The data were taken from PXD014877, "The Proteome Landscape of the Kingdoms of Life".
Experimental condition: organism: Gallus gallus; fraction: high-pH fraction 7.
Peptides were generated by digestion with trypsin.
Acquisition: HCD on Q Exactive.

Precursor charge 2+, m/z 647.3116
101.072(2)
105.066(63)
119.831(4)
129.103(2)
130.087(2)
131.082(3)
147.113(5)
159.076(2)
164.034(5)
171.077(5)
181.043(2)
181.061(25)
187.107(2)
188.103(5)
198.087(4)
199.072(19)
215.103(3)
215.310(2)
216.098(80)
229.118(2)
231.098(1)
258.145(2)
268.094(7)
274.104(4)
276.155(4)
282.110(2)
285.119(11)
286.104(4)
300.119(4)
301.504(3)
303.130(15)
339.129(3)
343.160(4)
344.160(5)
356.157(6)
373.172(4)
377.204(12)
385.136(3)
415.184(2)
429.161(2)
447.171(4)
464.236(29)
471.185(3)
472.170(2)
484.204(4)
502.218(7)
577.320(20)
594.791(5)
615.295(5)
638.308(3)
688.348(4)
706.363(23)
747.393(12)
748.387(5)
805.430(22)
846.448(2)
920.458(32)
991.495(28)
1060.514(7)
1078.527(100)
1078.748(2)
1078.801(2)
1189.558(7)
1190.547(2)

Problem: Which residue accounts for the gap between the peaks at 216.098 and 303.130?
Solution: The spacing of 87.032 matches serine (S), whose residue mass is 87.032.

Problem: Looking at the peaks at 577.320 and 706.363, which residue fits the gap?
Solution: The two peaks differ by 129.043; this matches glutamate (E), residue mass 129.043.

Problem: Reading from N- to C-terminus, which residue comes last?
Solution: Lysine, symbol K.

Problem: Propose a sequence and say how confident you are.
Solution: SQSADVEISTEK, probability 99%

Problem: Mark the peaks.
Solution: y1 +K = 147.11; y2 +E = 276.16; y3 +T = 377.20; y4 +S = 464.24; y5 +I = 577.32; y6 +E = 706.36; y7 +V = 805.43; y8 +D = 920.46; y9 +A = 991.50; y10 +S = 1078.53; b2 +SQ = 216.10; b3 +S = 303.13; y1-H2O = 129.10; y1-NH3 = 130.09; y2-H2O = 258.15; y6-H2O = 688.35; y10-H2O = 1060.51; y11-NH3 = 1189.56; y11-H2O++ = 594.79; b2-H2O = 198.09; b2-NH3 = 199.07; b3-H2O = 285.12; b3-NH3 = 286.10; b4-H2O = 356.16; b5-H2O = 471.19; b5-NH3 = 472.17; a2 = 188.10; p-H2O++ = 638.31; int(SA-CO) = 131.08; int(SA) = 159.08; int(DV-CO) = 187.11; int(DV) = 215.10; int(VE) = 229.12; int(TE) = 231.10; int(SAD) = 274.10; int(SADV) = 373.17; int(ADVE) = 415.18; imm(Q) = 101.07

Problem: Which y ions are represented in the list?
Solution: y1, y2, y3, y4, y5, y6, y7, y8, y9 and y10.